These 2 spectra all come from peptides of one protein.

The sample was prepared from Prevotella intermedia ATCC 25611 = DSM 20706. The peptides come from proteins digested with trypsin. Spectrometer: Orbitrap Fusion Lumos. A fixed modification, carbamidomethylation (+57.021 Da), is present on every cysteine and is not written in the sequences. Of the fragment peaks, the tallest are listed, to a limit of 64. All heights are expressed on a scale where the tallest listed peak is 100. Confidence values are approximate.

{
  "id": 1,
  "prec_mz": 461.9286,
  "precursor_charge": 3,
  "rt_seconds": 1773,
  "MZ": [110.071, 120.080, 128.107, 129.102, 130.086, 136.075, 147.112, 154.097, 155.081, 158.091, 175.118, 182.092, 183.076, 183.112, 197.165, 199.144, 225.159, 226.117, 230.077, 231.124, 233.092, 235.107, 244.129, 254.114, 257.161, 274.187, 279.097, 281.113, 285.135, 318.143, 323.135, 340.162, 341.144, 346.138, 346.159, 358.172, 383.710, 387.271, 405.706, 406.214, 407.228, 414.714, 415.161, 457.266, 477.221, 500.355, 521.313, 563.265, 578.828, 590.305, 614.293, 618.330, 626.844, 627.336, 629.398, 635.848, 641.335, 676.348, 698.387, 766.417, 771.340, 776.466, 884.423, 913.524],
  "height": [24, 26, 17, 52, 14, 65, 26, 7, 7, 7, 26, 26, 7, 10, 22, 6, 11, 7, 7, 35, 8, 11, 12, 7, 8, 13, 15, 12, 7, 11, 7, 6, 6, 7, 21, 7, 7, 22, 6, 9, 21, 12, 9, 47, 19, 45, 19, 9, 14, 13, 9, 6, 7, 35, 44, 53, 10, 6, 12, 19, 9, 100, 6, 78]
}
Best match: INDKHFEIIVR
Match confidence: very high, 99%
Peaks accounted for: 110.071 [H immonium], 120.080 [F immonium], 158.091 [y1-NH3], 175.118 [y1], 230.077 [int ND], 244.129 [int DK], 257.161 [y2-NH3], 274.187 [y2], 285.135 [int HF], 358.172 [int NDK], 387.271 [y3], 457.266 [y7++], 500.355 [y4], 521.313 [y8++], 578.828 [y9++], 590.305 [b5-H2O], 626.844 [y10-H2O++], 627.336 [y10-NH3++], 629.398 [y5], 635.848 [y10++], 776.466 [y6], 884.423 [b7], 913.524 [y7]

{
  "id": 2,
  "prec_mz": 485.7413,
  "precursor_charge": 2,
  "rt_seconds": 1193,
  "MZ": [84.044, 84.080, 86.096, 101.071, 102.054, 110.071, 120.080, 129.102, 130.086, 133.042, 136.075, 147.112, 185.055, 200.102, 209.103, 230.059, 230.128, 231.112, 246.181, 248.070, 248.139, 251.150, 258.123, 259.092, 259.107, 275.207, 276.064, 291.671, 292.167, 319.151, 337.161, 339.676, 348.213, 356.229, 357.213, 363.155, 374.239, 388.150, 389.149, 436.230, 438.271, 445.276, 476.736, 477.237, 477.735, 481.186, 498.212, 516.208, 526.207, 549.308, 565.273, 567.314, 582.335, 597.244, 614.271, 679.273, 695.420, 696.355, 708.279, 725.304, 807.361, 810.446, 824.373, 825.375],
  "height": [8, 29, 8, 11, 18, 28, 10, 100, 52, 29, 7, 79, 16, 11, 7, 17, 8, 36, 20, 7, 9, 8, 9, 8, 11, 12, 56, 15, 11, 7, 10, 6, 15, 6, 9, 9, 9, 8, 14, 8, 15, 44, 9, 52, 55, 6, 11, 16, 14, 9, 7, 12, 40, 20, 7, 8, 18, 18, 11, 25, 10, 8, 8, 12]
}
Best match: CDLHAQVK
Match confidence: very high, 99%
Peaks accounted for: 84.044 [Q-NH3 immonium], 84.080 [K-NH3 immonium], 86.096 [L/I immonium], 101.071 [Q immonium], 110.071 [H immonium], 129.102 [y1-H2O], 130.086 [y1-NH3], 133.042 [a1], 147.112 [y1], 200.102 [int AQ], 209.103 [int HA], 246.181 [y2], 248.070 [a2], 251.150 [int LH], 276.064 [b2], 291.671 [y5++], 337.161 [int HAQ], 348.213 [y6++], 356.229 [y3-H2O], 357.213 [y3-NH3], 363.155 [b6++], 374.239 [y3], 389.149 [b3], 436.230 [int HAQV], 445.276 [y4], 476.736 [precursor-H2O++], 498.212 [a4], 526.207 [b4], 582.335 [y5], 597.244 [b5], 695.420 [y6], 708.279 [b6-NH3], 725.304 [b6], 810.446 [y7], 824.373 [b7]
Probable second peptide in the scan: QFEEYKK/2 at m/z 486.24, with 275.207 [y2], 438.271 [y3], 567.314 [y4], 696.355 [y5], 825.375 [b6]

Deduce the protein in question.
DNA-directed RNA polymerase subunit beta' (rpoC, A0A2G9IHY2).

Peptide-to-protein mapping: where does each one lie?
CDLHAQVK (565-572), INDKHFEIIVR (1263-1273).

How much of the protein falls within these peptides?
A total of 19 of 1454 residues (1%).